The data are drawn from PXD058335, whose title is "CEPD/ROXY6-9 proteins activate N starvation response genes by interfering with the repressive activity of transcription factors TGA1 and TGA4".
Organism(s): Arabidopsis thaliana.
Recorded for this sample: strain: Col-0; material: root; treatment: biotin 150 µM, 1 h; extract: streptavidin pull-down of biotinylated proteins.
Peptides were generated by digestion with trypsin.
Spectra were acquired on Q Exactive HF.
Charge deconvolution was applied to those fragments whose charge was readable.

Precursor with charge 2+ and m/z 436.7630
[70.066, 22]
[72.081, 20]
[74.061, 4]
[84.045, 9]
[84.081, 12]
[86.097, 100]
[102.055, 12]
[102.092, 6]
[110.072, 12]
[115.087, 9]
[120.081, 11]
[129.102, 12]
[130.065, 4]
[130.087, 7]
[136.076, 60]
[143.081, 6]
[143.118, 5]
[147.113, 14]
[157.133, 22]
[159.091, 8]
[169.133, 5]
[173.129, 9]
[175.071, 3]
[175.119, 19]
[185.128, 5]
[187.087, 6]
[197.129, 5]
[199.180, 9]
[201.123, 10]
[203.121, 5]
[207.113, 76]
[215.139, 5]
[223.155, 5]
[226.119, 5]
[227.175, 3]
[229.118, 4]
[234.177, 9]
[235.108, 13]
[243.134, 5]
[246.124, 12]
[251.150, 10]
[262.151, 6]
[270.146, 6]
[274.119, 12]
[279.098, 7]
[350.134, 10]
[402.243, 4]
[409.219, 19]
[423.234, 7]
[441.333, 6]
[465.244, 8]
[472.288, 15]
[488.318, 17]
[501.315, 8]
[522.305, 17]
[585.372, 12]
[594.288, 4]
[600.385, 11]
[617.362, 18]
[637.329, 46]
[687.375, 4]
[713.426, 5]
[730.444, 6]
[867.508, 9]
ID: SSILSPLR
Match confidence: 80%
Next best: AAIESILR, probability 5%
The evidence is split between these peptides.
Neutral mass: 871.511 Da
Peak assignments (best match): 70.066 [imm(P)] | 86.097 [imm(L/I)] | 175.071 [b2] | 175.119 [y1] | 270.146 [b3-H2O] | 472.288 [y4] | 585.372 [y5]